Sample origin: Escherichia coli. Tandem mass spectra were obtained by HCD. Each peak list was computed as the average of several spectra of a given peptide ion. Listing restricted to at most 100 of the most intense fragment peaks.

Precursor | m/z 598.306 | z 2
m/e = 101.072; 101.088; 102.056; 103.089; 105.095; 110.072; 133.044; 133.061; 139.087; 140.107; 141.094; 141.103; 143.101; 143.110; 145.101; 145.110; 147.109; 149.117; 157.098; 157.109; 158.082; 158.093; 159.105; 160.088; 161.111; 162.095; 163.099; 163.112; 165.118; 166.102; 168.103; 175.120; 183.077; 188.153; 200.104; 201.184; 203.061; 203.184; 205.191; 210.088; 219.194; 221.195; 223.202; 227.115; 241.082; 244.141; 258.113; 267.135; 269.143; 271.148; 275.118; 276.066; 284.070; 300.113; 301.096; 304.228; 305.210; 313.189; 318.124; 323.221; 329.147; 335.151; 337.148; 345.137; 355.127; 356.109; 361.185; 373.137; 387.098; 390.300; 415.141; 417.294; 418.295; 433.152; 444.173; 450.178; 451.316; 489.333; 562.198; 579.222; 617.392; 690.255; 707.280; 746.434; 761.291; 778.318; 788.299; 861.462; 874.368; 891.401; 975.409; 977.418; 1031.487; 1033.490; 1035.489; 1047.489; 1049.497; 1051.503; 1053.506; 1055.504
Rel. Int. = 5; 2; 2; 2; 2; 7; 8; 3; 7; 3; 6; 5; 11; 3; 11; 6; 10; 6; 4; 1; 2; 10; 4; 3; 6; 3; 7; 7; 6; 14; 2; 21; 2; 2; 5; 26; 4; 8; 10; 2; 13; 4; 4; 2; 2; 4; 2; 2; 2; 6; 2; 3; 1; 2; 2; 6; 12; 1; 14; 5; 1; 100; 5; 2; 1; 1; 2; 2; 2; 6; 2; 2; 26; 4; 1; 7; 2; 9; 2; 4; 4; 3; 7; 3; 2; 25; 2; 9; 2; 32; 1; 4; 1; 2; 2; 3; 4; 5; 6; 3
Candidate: [iTRAQ8plex]-IAQEDC[Carbamidomethyl]R
Assignment confidence: very strong, 99%
Mods: an iTRAQ 8-plex tag on the N-terminus and carbamidomethylation on C6 | Calculated mass: 1194.5970 Da | Explained intensity: 47% | Bond coverage: 6 of 6 | Residues the ladder does not order: none
Fragment matches:
175.120,y1
335.151,y2
450.178,y3
579.222,y4
707.280,y5
778.318,y6
418.295,b1
489.333,b2
617.392,b3
746.434,b4
861.462,b5
157.109,y1-H2O
158.093,y1-NH3
318.124,y2-NH3
433.152,y3-NH3
562.198,y4-NH3
690.255,y5-NH3
345.137,y5-H2O 2+
761.291,y6-NH3
390.300,a1
200.104,int AQ
258.113,int QE
276.066,int DC[Carbamidomethyl]
329.147,int AQE
355.127,int QED-H2O
373.137,int QED
444.173,int AQED
101.072,imm. Q
102.056,imm. E
133.044,imm. C(cam)
305.210,intact tag